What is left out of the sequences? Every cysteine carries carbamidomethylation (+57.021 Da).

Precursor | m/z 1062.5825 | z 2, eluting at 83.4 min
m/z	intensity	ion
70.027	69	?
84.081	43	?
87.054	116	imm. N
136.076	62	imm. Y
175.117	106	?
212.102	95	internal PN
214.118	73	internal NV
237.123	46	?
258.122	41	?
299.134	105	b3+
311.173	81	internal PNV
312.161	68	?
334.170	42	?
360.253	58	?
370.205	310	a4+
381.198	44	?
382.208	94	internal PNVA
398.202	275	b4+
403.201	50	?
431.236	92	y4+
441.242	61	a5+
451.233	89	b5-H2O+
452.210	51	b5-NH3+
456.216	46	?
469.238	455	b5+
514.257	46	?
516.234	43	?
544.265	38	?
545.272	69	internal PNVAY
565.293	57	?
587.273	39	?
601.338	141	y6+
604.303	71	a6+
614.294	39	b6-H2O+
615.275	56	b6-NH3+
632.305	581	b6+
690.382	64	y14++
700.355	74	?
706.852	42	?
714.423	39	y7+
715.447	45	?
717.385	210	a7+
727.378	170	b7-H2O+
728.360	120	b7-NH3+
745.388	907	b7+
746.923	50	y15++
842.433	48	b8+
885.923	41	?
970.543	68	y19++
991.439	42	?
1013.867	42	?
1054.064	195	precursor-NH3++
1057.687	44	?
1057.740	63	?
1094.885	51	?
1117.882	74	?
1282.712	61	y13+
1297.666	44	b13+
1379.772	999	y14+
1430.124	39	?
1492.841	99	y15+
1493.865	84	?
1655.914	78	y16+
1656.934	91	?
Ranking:
#1 SPNVAYLPGGNNLLLGLNAGR(me) (50%)

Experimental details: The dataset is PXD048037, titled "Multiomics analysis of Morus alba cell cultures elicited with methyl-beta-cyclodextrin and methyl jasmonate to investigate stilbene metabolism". Sample origin: Morus alba. Recorded for this sample: material: suspension culture cells; extract: total protein, phenol extraction, tryptic digest. The digestion used trypsin. Measured on 6550 iFunnel Q-TOF LC/MS (CID).